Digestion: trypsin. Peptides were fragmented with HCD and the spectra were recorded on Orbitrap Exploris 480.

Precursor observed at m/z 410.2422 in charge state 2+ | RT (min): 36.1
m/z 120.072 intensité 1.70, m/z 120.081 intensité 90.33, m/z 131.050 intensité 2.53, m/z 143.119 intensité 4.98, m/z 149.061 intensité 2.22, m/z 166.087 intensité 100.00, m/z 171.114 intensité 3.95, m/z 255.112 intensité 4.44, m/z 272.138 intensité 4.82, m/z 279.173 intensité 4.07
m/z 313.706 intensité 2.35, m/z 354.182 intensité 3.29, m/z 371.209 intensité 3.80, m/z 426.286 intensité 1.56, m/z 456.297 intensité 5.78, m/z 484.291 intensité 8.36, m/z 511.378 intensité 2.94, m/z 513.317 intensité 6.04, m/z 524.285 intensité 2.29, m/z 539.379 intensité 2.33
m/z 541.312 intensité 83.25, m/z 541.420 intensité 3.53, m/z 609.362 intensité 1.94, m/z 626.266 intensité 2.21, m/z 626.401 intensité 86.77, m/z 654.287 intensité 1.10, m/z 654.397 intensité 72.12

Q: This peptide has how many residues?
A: Residues: 7.

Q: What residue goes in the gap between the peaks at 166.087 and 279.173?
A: Difference 113.086, in line with leucine or isoleucine (L/I) (residue mass 113.084).

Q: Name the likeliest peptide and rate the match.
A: DRVLGLF [0.98]

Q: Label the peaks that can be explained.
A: 166.09: y1 | 279.17: y2 | 272.14: b2 | 371.21: b3 | 484.29: b4 | 541.31: b5 | 654.40: b6 | 255.11: b2-NH3 | 354.18: b3-NH3 | 524.29: b5-NH3 | 456.30: a4 | 513.32: a5 | 626.40: a6 | 143.12: internal LG-CO | 171.11: internal LG | 426.29: internal RVLG | 120.08: imm. F

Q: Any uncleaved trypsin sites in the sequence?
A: 1, on the C-terminal side of R2.

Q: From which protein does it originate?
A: Sulfatase-like hydrolase/transferase (GFC01_05775, A0A6N7IRL7, Desulfofundulus thermobenzoicus), residues 236 to 242; the same sequence is also encoded elsewhere (other genes: 2).